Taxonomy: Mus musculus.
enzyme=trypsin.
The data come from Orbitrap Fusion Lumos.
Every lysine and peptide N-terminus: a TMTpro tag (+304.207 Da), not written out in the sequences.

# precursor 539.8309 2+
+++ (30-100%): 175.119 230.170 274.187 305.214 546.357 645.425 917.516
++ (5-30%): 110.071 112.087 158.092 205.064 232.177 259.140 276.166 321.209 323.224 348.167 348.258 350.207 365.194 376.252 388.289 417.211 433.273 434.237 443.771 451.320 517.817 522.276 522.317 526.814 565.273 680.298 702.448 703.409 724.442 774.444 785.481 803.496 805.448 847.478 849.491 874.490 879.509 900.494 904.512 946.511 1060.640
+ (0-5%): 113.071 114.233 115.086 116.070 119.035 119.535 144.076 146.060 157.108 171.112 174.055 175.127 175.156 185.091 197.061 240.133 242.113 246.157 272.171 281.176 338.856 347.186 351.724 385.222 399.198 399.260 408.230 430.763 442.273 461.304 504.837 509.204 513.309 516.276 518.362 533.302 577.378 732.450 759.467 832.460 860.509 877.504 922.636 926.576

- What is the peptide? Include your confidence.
  AGLVGTTR - very strong, 99%

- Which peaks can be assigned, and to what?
  112.087  immonium R-NH3
157.108  y1-H2O
158.092  y1-NH3
175.119  y1
259.140  y2-NH3
276.166  y2
305.214  tag ion
348.258  a1
376.252  b1
417.211  y4-NH3
433.273  b2
434.237  y4
516.276  y5-NH3
518.362  a3
533.302  y5
546.357  b3
645.425  b4
702.448  b5
703.409  y7
785.481  b6-H2O
803.496  b6